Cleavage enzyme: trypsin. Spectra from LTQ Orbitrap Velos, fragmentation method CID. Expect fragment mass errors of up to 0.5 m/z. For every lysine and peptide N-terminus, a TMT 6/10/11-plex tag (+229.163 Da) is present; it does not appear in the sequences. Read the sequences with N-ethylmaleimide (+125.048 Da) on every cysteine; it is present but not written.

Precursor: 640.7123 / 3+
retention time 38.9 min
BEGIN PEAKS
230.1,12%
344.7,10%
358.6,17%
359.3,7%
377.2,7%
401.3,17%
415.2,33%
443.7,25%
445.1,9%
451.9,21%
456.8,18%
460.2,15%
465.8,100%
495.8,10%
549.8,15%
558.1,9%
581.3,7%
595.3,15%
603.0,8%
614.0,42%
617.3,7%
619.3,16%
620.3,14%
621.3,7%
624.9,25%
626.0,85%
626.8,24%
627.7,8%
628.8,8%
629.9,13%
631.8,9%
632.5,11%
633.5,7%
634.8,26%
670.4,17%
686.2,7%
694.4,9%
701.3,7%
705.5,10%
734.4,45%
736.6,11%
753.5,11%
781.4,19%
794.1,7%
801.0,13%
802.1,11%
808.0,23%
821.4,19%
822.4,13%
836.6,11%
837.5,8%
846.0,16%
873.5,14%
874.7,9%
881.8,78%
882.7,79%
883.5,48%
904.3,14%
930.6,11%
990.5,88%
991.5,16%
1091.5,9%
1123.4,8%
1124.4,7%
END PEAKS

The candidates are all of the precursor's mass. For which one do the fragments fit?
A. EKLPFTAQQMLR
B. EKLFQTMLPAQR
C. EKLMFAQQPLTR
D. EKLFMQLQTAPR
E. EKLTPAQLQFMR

E, EKLTPAQLQFMR.

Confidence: 0.99
Peak annotations: 465.8 [b4++]; 990.5 [y8]; 734.4 [b9++]; 614.0 [b7++]; 415.2 [b3++]; 634.8 [precursor-H2O+++]; 808.0 [b10++]; 781.4 [y11++]; 670.4 [b8++]; 358.6 [b2++]; 991.5 [y8 iso1]; 549.8 [b6++]; 873.5 [b11++]; 930.6 [b4]; 495.8 [y8++]; 694.4 [y5]; 1091.5 [y9]; 603.0 [y10++]; 581.3 [y4]; 359.3 [b1]